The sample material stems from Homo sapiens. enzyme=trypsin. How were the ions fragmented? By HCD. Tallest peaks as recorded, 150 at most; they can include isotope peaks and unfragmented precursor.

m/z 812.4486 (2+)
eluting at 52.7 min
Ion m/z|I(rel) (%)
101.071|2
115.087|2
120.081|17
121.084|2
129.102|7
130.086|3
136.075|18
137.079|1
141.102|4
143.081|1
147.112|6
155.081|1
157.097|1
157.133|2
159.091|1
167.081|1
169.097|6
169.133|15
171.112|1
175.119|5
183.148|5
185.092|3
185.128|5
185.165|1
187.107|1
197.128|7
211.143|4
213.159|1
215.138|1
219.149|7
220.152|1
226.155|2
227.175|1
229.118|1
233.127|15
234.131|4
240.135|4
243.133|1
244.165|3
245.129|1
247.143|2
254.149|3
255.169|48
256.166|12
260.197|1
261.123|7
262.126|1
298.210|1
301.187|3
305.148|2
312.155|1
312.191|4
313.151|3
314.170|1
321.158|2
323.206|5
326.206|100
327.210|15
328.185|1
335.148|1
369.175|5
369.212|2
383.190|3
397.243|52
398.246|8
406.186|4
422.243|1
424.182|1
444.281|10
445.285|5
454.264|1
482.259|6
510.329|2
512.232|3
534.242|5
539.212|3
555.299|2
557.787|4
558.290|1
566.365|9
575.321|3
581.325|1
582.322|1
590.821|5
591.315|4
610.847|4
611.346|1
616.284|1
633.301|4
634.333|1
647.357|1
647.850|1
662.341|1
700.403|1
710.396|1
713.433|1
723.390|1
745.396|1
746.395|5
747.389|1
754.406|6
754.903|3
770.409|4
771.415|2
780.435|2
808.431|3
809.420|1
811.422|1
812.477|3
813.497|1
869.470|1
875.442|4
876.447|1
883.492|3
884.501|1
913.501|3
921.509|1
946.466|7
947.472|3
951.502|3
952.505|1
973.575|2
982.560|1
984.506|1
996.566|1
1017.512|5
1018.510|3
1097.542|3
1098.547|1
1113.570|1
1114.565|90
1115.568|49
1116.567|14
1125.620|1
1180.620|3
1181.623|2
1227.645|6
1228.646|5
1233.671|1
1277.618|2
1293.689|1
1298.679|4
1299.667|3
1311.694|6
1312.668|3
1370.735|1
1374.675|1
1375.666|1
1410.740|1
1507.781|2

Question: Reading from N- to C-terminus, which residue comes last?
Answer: R (arginine).

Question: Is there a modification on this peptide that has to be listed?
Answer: Yes, as follows: acetylation on the N-terminus and carbamidomethylation on C14.

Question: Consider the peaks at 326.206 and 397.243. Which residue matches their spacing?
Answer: The interval measures 71.037 and matches alanine (A), residue mass 71.037.

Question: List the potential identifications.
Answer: (ac)-VLAALPAAELVQAC(cam)R [0.99]

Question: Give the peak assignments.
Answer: 101.071 imm Q | 115.087 internal-AA-CO | 141.102 internal-PA-CO | 143.081 internal-AA | 157.133 internal-LA-CO | 169.097 internal-PA | 175.119 y(1) | 183.148 internal-LP-CO | 185.128 internal-LA | 185.165 internal-LV-CO | 211.143 internal-LP | 213.159 internal-LV | 215.138 internal-EL-CO | 227.175 a(2) | 240.135 internal-PAA | 243.133 internal-EL | 255.169 b(2) | 256.166 internal-LAA | 298.210 a(3) | 314.170 internal-AEL | 326.206 b(3) | 327.210 b(3) iso1 | 335.148 y(2) | 369.175 internal-PAAE | 397.243 b(4) | 398.246 b(4) iso1 | 406.186 y(3) | 482.259 internal-PAAEL | 510.329 b(5) | 534.242 y(4) | 557.787 y(10)++ | 558.290 y(10)++ iso1 | 581.325 internal-PAAELV | 616.284 y(5)-NH3 | 746.395 y(6) | 875.442 y(7) | 876.447 y(7) iso1 | 946.466 y(8) | 947.472 y(8) iso1 | 973.575 b(10)-H2O | 1017.512 y(9) | 1018.510 y(9) iso1 | 1097.542 y(10)-NH3 | 1098.547 y(10)-NH3 iso1 | 1114.565 y(10) | 1115.568 y(10) iso1 | 1116.567 y(10) iso2 | 1227.645 y(11) | 1228.646 y(11) iso1 | 1298.679 y(12)